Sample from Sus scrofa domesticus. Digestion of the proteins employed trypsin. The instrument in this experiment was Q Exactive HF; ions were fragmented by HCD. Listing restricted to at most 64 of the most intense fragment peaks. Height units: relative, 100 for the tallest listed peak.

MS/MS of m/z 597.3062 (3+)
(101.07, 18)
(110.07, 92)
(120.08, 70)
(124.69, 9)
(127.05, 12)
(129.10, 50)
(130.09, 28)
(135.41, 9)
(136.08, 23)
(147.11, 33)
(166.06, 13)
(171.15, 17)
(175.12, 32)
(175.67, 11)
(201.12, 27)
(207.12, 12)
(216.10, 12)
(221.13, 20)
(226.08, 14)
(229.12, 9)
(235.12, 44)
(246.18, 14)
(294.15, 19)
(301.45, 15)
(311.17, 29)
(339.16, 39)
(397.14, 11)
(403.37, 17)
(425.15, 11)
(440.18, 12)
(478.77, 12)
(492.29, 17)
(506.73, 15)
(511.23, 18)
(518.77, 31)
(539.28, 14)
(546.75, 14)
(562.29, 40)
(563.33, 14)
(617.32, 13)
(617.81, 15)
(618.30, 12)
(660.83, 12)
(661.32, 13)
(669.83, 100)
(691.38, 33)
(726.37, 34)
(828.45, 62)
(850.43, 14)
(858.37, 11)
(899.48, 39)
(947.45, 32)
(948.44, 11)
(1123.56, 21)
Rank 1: (pyro)-QNLLSQSHAHQQFLR (confidence 99%)
PTMs: cyclisation to pyroglutamate on the N-terminus | Chemical formula: C78H120N26O23 | Calculated mass: 1788.9020 Da | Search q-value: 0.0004 | Precursor neutral mass: 1788.897 Da
Peak annotations:
y1 +R: 175.12
y4 +QFL: 563.33
y5 +Q: 691.38
y6 +H: 828.45
y7 +A: 899.48
y8^2 +H: 518.77
y9 +S: 1123.56
y9^2: 562.29
y11^2 +SQ: 669.83
y12^2 +L: 726.37
b2 +(pyro)-QN: 226.08
b3 +L: 339.16
b5 +LS: 539.28
y10-H2O^2: 617.32
y10-NH3^2: 617.81
y11-H2O^2: 660.83
y11-NH3^2: 661.32
a3: 311.17
internal-LS: 201.12
internal-SQ: 216.10
internal-SQSH: 440.18
Imm-Q: 101.07
Imm-H: 110.07
Imm-F: 120.08